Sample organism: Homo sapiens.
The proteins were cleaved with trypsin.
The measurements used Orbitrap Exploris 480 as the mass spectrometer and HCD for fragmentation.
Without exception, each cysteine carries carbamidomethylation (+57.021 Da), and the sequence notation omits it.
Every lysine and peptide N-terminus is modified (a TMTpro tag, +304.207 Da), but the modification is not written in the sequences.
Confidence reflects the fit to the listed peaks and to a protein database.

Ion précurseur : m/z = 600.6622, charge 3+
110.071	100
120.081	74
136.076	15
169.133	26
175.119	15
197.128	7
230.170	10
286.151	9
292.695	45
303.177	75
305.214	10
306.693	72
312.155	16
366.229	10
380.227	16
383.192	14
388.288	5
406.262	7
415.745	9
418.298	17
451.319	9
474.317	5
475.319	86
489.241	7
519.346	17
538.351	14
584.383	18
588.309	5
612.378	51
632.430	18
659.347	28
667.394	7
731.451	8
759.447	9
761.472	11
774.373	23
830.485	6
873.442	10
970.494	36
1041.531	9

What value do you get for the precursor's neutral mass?
Subtract 1.00728 from the m/z and multiply the result by 3: 1798.965 Da.

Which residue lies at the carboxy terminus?
Arginine, written R.

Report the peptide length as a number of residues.
Peptide length = 14 residues.

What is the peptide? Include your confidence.
LGHFAPVDAVADQR (prob. 0.99)

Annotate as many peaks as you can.
175.119 (y1+) | 303.177 (y2+) | 489.241 (y4+) | 588.309 (y5+) | 659.347 (y6+) | 774.373 (y7+) | 873.442 (y8+) | 970.494 (y9+) | 1041.531 (y10+) | 418.298 (b1+) | 475.319 (b2+) | 612.378 (b3+) | 306.693 (b3++) | 759.447 (b4+) | 380.227 (b4++) | 830.485 (b5+) | 415.745 (b5++) | 286.151 (y2-NH3+) | 584.383 (a3+) | 731.451 (a4+) | 169.133 (internal-PV-CO) | 197.128 (internal-PV) | 312.155 (internal-PVD) | 383.192 (internal-APVD) | 110.071 (imm. H) | 120.081 (imm. F) | 305.214 (cleaved tag)